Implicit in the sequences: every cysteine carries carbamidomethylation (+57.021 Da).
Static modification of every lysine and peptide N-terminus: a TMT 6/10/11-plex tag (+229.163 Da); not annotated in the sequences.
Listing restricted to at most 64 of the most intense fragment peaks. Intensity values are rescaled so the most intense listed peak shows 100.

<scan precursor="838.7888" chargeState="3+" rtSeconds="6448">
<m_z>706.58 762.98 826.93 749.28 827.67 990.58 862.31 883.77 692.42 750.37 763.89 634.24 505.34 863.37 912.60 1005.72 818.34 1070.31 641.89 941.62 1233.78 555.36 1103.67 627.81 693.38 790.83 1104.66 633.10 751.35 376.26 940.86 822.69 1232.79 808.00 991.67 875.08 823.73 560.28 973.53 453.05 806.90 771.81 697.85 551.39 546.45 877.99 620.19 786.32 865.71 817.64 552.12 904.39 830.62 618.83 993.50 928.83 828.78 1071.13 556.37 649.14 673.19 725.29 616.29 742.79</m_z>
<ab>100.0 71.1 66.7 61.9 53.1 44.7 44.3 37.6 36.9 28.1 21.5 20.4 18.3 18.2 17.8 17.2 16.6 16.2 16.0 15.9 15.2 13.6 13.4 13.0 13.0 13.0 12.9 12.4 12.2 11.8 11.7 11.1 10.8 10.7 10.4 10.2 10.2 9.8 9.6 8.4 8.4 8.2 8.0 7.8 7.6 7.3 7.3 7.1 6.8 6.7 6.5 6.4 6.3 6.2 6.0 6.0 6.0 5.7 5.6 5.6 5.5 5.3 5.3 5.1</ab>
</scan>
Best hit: LIVHPDNTYEIQIDEEK
Estimated confidence: 0.99
Calculated monoisotopic mass: 2513.3419 Da
Precursor error: +1.1 ppm
Explained intensity: 64%
Cleavages seen: 12 of 16
Taxon: Paratrimastix pyriformis
Precursor neutral mass: 2513.345 Da
Termini: one end was not made by the enzyme
Order not fixed by the main ion series: L1-V3, P5-D6, N7-T8
Peak labels: 376.26: y1; 453.05: b6(2+); 505.34: y2; 551.39: b8-18(2+); 555.36: b3; 556.37: b3 isotope; 560.28: b8(2+); 616.29: y3-18; 634.24: y3; 641.89: b9(2+); 692.42: b4; 693.38: b4 isotope; 706.58: b10(2+); 749.28: y4; 750.37: y4 isotope; 762.98: b11(2+); 826.93: b12(2+); 862.31: y5; 883.77: b13(2+); 904.39: b6; 940.86: b14(2+); 973.53: y6-17; 990.58: y6; 991.67: y6 isotope; 1005.72: b15(2+); 1070.31: b16(2+); 1103.67: y7; 1232.79: y8

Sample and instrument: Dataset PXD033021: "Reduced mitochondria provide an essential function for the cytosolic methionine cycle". Taxonomy: Paratrimastix pyriformis. Sample conditions: material: cells; tmt channels: differential centrifugation subcellular fractions (LOPIT). Protein cleavage by trypsin. Run on Orbitrap Fusion, fragmented with CID. Low-resolution MS/MS; allow 0.5 m/z on fragment masses.